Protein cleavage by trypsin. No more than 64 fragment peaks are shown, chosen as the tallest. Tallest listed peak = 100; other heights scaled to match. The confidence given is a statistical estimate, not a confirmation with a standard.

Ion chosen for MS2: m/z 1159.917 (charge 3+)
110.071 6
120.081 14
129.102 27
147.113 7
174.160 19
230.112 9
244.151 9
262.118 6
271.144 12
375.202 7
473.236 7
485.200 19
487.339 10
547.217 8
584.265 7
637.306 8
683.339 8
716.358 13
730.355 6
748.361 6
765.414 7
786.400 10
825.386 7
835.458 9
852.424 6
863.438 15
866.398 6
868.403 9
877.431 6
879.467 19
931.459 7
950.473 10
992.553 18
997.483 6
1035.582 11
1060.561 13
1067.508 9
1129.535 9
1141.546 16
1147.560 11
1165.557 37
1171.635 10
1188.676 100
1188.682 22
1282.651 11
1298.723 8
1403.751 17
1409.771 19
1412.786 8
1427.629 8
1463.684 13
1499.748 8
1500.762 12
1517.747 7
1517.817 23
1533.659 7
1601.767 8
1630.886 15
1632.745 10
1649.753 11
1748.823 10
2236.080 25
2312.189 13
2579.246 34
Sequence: [-17.0265]-QFTLKDFSTNPNSADVVLNSQPVLNYDALRK
P(correct): 90%
Alternative assignments: none
Elemental formula: C155H241N41O50 | Bonds covered: 17 of 30
Ions assigned: 1188.676 [y10] | 1165.557 [b10] | 129.102 [y1-H2O] | 1517.817 [y13] | 485.200 [PNSAD internal] | 879.467 [y7] | 992.553 [y8] | 1403.751 [y12] | 863.438 [b7] | 1630.886 [y14] | 120.081 [imm. F] | 1463.684 [b13] | 716.358 [b6] | 1500.762 [y13-NH3] | 1147.560 [b10-H2O] | 1649.753 [b15] | 950.473 [b8] | 1748.823 [b16] | 487.339 [y4] | 1632.745 [b15-NH3] | 1171.635 [y10-NH3] | 1298.723 [y11-H2O] | 765.414 [y6] | 584.265 [PNSADV internal] | 473.236 [b4] | 147.113 [y1] | 825.386 [b15(2+)] | 866.398 [b16-NH3(2+)]